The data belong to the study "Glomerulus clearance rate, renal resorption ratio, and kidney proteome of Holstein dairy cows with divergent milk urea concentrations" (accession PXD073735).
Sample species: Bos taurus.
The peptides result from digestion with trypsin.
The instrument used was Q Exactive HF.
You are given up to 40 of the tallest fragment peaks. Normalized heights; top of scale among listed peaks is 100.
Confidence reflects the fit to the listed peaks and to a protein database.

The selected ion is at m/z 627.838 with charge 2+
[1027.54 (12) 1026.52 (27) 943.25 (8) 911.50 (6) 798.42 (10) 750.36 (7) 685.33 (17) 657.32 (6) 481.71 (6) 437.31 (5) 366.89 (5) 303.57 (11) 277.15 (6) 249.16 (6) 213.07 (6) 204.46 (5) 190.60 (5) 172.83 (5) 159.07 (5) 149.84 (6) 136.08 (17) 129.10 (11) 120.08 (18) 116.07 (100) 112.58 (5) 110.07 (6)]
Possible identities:
* LYAEHALLDLP (confidence 0.99)
Formula: C59H91N13O17
Monoisotopic mass: 1253.6656 Da
Intensity explained: 61%
Backbone bonds with an ion: 6 of 10
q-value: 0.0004
Source protein: Ceramide-1-phosphate transfer protein (CPTP, Q0VCQ0)
Residues: 204-214
Species: Bos taurus
Observed mass: 1253.661 Da
Residues whose order the peaks leave open: L1-Y2, A3-A6
Peak identities:
110.07	imm H
116.07	y1
136.08	imm Y
249.16	a2
277.15	b2
685.33	b6
798.42	b7
911.50	b8
1026.52	b9